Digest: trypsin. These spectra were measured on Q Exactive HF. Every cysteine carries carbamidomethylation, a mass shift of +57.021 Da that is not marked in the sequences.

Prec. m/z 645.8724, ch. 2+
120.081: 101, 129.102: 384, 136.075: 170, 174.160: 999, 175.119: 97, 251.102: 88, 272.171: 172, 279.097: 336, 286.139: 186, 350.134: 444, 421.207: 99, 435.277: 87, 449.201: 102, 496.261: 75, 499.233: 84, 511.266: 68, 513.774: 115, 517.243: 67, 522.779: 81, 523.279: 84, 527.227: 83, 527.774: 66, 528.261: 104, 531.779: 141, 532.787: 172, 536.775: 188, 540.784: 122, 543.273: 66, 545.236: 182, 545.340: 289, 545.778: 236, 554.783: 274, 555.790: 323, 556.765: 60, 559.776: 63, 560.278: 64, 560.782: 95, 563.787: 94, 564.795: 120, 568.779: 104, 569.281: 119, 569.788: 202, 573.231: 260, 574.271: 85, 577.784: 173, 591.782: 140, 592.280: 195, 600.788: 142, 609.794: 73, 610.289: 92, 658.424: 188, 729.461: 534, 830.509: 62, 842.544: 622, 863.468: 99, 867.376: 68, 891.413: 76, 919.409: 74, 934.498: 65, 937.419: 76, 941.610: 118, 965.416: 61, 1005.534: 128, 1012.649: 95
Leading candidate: YDAVIALGTVIR - very strong, 99%
Matched intensity: 32%
Cleavages seen: 7 of 11
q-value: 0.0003
Order taken from the database: Y1-D2, G8-I11
Identified fragments:
mz,ion
136.08,immonium Y
175.12,y1
251.10,a2
279.10,b2
286.14,internal DAV
350.13,b3
421.21,a4
449.20,b4
545.34,y5
658.42,y6
729.46,y7
842.54,y8
941.61,y9
1012.65,y10